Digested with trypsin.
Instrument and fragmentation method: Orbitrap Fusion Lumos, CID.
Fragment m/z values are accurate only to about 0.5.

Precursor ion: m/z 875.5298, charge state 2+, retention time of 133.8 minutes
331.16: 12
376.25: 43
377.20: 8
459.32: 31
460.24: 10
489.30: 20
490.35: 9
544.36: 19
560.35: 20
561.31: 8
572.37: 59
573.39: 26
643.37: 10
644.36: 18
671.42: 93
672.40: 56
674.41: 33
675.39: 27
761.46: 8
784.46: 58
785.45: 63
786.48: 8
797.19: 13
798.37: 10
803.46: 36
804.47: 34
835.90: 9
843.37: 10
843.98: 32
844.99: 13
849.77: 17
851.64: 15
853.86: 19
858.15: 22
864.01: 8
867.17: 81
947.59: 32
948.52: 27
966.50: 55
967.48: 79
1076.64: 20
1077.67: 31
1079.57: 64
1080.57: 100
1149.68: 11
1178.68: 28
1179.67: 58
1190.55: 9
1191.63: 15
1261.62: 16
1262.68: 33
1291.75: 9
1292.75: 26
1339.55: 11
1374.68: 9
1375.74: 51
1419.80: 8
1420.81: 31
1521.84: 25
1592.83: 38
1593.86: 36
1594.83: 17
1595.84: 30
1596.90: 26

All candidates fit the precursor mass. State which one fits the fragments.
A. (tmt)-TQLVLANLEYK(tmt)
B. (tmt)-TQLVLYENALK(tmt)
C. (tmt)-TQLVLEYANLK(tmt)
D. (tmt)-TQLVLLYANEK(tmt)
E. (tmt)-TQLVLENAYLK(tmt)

Choose B, (tmt)-TQLVLYENALK(tmt). The counts of b and y ions that match are 12 for A, 20 for B, 16 for C, 13 for D and 14 for E.

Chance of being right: 99%
Fragment matches: y1+ = 376.25, y2+ = 489.30, y3+ = 560.35, y4+ = 674.41, y5+ = 803.46, y6+ = 966.50, y7+ = 1079.57, y8+ = 1178.68, y9+ = 1291.75, y10+ = 1419.80, b1+ = 331.16, b2+ = 459.32, b3+ = 572.37, b4+ = 671.42, b5+ = 784.46, b6+ = 947.59, b7+ = 1076.64, b8+ = 1190.55, b9+ = 1261.62, b10+ = 1374.68, a3+ = 544.36, a4+ = 643.37, y1+ 13C = 377.20, b2+ 13C = 460.24, y3+ 13C = 561.31, b3+ 13C = 573.39